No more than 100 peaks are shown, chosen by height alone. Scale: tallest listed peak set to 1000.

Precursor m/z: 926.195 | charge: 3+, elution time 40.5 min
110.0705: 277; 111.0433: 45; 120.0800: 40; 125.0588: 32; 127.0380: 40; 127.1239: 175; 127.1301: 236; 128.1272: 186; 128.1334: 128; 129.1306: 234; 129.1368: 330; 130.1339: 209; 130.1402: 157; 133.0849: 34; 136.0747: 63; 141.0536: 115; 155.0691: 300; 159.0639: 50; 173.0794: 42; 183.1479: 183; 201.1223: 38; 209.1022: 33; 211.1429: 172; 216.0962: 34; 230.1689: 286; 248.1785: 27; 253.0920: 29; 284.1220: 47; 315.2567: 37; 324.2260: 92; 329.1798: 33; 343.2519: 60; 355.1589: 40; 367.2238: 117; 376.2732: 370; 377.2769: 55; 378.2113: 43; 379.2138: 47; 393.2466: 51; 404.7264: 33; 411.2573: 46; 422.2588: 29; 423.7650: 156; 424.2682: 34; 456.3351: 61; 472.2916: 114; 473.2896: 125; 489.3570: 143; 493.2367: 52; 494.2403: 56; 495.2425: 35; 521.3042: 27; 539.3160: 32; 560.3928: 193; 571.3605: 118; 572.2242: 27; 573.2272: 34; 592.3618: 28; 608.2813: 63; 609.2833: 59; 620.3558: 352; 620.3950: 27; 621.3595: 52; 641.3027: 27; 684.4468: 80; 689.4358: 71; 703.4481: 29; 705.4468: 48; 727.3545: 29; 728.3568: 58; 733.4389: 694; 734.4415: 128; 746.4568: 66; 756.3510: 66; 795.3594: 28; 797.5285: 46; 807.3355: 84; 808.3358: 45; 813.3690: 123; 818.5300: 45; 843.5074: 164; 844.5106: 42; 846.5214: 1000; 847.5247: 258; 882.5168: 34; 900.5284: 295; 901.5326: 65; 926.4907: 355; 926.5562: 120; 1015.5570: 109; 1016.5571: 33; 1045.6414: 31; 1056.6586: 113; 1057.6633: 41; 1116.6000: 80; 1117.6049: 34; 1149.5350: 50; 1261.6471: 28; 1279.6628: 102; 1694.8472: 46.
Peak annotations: y1 = 376.2732, y2 = 489.3570, y3 = 560.3928, y4 = 689.4358, y5 = 746.4568, y6 = 843.5074, y6^2 = 422.2588, y7 = 900.5284, y8 = 1015.5570, y9 = 1116.6000, y10 = 1279.6628, b3 = 473.2896, b4 = 620.3558, b5 = 733.4389, b6 = 846.5214, b8 = 1056.6586, y7-H2O = 882.5168, y10-H2O = 1261.6471, a4 = 592.3618, a5 = 705.4468, a6 = 818.5300, internal-LP-CO = 183.1479, internal-LS = 201.1223, internal-LP = 211.1429, internal-SQ = 216.0962, internal-PGE = 284.1220, internal-LLP = 324.2260, internal-LSQ = 329.1798, internal-PGEA = 355.1589, internal-PILS = 411.2573, internal-PILSQ = 539.3160, Imm-F = 120.0800, Imm-Y = 136.0747, cleaved tag = 230.1689, reporter = 127.1239, reporter = 127.1301, reporter = 128.1272, reporter = 128.1334, reporter = 129.1306, reporter = 129.1368, reporter = 130.1339, reporter = 130.1402, y1 M+1 = 377.2769, b4 M+1 = 621.3595, b5 M+1 = 734.4415, y6 M+1 = 844.5106, b6 M+1 = 847.5247, y7 M+1 = 901.5326, y8 M+1 = 1016.5571, b8 M+1 = 1057.6633, y9 M+1 = 1117.6049
Plausible peptides:
1. [TMT6plex]-TAAFLLPILSQIYTDGPGEALK[TMT6plex] [99%]
Mods: a TMT 6/10/11-plex tag on the N-terminus and a TMT 6/10/11-plex tag on K22
Elemental formula: C124[13C]8H212N26[15N]2O36
Backbone bonds with an ion: 15 of 21
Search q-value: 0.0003
Measured neutral mass: 2775.563 Da
Residues the ladder does not order: T1-A3, P7-I8, L9-I12

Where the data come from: The enzyme used for digestion was trypsin. Fragmented using HCD.